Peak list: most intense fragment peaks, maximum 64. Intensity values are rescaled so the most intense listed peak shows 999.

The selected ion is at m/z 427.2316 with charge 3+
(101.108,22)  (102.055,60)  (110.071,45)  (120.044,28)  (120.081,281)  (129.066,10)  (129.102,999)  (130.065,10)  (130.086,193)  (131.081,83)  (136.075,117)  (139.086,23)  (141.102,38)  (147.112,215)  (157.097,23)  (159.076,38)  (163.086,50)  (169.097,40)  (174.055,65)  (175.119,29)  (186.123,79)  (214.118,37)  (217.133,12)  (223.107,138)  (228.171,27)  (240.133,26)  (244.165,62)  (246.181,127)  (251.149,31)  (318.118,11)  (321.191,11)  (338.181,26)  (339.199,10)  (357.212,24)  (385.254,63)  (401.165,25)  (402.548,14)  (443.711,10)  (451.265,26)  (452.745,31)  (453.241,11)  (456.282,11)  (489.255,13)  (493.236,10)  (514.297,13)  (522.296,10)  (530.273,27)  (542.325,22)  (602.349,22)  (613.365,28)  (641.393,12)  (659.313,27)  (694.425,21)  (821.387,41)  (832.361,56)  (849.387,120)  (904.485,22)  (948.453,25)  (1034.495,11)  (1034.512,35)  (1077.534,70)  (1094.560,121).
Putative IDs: {"GKW[Trp->Kynurenin]ERPFEVK": "strong, 90%"}
Monoisotopic mass: 1278.6721 Da
Explained intensity: 61%
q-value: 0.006
Protein: Alpha-1-antitrypsin (SERPINA1, P01009)
Residues: 216-225
Taxon: Homo sapiens
Stretches of unproven order: G1-K2, E4-P6, F7-E8
Assignments:
y1 147.112
y2 246.181
y4 522.296
y7 904.485
y7 2+ 452.745
y8 1094.560
b2 186.123
b8 1034.512
y1-H2O 129.102
y1-NH3 130.086
y2-H2O 228.171
y3-H2O 357.212
y8-NH3 1077.534
b2-NH3 169.097
internal ERPF 530.273
K immonium 101.108
E immonium 102.055
F immonium 120.081

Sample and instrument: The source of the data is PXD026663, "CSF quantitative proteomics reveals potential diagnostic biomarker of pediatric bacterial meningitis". Organism(s): Homo sapiens. Sample details: material: cerebrospinal fluid. Digest: trypsin. What were the spectra measured on? Q Exactive. Charge deconvolution was applied to those fragments whose charge was readable.